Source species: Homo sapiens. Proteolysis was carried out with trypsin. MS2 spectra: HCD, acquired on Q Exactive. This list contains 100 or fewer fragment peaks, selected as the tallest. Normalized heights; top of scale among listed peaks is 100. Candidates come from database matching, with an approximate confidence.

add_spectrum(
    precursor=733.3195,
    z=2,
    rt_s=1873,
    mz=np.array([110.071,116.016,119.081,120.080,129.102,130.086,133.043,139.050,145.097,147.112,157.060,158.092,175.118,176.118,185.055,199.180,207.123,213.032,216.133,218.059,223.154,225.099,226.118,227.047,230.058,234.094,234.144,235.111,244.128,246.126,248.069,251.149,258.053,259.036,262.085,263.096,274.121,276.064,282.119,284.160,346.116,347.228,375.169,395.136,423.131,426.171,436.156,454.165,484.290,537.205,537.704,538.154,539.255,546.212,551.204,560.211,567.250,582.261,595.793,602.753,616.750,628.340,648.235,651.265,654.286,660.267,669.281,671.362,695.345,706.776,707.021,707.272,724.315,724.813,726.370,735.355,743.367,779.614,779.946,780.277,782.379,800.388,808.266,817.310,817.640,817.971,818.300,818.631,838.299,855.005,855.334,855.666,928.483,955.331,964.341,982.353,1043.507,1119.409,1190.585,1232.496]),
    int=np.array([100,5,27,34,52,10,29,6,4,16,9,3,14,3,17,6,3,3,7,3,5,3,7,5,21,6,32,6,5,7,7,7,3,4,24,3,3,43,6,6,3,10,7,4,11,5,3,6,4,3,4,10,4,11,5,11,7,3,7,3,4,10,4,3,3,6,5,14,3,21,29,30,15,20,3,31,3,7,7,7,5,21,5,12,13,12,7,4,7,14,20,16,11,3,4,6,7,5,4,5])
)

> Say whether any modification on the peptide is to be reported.
Yes: carbamidomethylation on C1.

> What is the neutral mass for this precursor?
It comes to 1464.624 Da, via (m/z − 1.00728) × 2.

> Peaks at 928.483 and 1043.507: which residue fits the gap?
Observed 115.024, residue mass 115.027, matched to aspartate (D).

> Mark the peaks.
ion	m/z
imm(H)	110.071
y1-H2O	129.102
b2	276.064
imm(F)	120.080
y2	234.144
a1	133.043
y8	800.388
parent-NH3^2	724.813
y1	147.112
parent-H2O^2	724.315
b10^2	560.211
y9	928.483
b3	423.131
y6	628.340
y1-NH3	130.086
b4	538.154
y3	347.228
y10	1043.507
a2	248.069
HL internal	251.149
y11^2	595.793
y2-H2O	216.133
b7	838.299
GSH internal	282.119
b9	982.353
b12^2	660.267
y8-H2O	782.379
HL-CO internal	223.154
b10	1119.409
DK internal	244.128
b10-H2O^2	551.204
b11	1232.496
y4	484.290
a3	395.136
y11	1190.585
b9-H2O	964.341
b11^2	616.750
SH internal	225.099
b2-H2O	258.053
y7	743.367
b12-H2O^2	651.265

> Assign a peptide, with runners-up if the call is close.
* C[+57.0215]DFDKGDGSHLSK | near certain

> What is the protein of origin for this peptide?
AT-rich interactive domain-containing protein 2 (ARID2, Q68CP9), residues 1362 to 1374.

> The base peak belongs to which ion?
m/z 110.071 = imm(H); the immonium ion of histidine.

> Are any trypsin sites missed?
The enzyme failed to cut after K5, giving a count of 1.

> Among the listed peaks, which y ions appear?
y1, y2, y3, y4, y6, y7, y8, y9, y10 and y11.